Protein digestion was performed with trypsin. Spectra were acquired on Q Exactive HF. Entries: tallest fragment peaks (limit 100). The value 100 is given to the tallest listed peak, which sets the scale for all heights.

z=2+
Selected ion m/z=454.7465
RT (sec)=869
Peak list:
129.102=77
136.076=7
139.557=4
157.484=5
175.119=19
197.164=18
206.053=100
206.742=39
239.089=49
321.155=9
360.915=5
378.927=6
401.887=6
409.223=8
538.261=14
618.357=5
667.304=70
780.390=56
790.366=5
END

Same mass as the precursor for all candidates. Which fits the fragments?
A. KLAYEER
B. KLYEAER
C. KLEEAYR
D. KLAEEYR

Final answer: C, KLEEAYR. Matched b and y ions stand at 3 for A, 3 for B, 5 for C and 3 for D.

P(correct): 99%
Labelled peaks: 136.076 Imm-Y; 175.119 y1; 321.155 y2-NH3; 409.223 y3; 538.261 y4; 667.304 y5; 780.390 y6